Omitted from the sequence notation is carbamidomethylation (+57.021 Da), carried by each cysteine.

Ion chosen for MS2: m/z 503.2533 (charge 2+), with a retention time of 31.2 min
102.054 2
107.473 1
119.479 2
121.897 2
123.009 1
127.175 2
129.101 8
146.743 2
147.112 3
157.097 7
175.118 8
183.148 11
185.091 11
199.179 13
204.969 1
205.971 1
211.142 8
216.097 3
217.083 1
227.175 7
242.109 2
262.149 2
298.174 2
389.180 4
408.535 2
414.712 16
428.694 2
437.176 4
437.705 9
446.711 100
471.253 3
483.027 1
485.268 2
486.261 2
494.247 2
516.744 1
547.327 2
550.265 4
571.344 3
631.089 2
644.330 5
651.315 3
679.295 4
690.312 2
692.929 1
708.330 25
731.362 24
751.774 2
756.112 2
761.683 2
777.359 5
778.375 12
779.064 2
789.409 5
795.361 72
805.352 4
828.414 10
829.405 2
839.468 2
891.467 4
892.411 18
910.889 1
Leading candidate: LPSGTIM(+15.99)DR
P(correct): 99%
Calculated monoisotopic mass: 1004.4961 Da
Matched intensity: 76%
Protein match: Ubiquitin conjugation factor E4 B (UBE4B, O95155)
Stretches of unproven order: M7-D8
Peak identities:
175.12: y1
437.18: y3
550.27: y4
651.32: y5
708.33: y6
795.36: y7
892.41: y8
446.71: y8++
211.14: b2
298.17: b3
486.26: y4-CH4SO
644.33: y6-CH4SO
690.31: y6-H2O
731.36: y7-CH4SO
777.36: y7-H2O
389.18: y7-H2O++
828.41: y8-CH4SO
414.71: y8-CH4SO++
437.71: y8-H2O++
183.15: a2
471.25: p-CH4SO++
494.25: p-H2O++
157.10: internal-PS-CO
185.09: internal-PS

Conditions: The sample analysed here came from Homo sapiens. The protease used was trypsin. The fragmentation method was HCD.